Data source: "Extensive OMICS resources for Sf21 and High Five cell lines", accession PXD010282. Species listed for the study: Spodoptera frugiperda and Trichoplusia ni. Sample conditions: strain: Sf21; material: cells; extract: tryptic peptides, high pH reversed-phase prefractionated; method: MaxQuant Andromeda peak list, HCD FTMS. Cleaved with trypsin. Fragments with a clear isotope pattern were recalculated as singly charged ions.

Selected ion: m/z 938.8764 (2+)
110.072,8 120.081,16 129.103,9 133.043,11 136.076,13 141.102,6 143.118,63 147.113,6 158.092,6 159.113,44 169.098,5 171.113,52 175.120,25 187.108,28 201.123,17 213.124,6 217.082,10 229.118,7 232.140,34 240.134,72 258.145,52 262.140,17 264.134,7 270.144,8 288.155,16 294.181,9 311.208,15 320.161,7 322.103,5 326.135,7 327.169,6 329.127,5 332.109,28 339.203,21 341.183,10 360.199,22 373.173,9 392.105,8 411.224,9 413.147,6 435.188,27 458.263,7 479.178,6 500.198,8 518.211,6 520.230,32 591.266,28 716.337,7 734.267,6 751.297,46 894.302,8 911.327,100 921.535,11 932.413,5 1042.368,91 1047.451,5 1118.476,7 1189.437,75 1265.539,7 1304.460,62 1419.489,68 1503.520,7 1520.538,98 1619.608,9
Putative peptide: GISVTDDFMC(cam)C(cam)AC(cam)QGR - secure
Monoisotopic mass: 1875.7372 Da | Explained intensity: 83% | Cleavages seen: 14 of 15 | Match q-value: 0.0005 | Organism: Spodoptera frugiperda | Observed mass: 1875.738 Da | Stretches of unproven order: G1-I2
Assigned peaks:
F immonium 120.081
C(cam) immonium 133.043
a(2) 143.118
y(1)-NH3 158.092
SV-CO internal 159.113
SV-H2O internal 169.098
b(2) 171.113
y(1) 175.120
SV internal 187.108
IS internal 201.123
TD internal 217.082
y(2) 232.140
b(3)-H2O 240.134
b(3) 258.145
SVT-H2O internal 270.144
SVT internal 288.155
TDD internal 332.109
b(4)-H2O 339.203
y(3) 360.199
C(cam)C(cam)A internal 392.105
b(5) 458.263
TDDF internal 479.178
y(4) 520.230
y(5) 591.266
y(6)-NH3 734.267
y(6) 751.297
y(7)-NH3 894.302
y(7) 911.327
y(8) 1042.368
y(9) 1189.437
y(10) 1304.460
y(11) 1419.489
y(12)-NH3 1503.520
y(12) 1520.538
y(13) 1619.608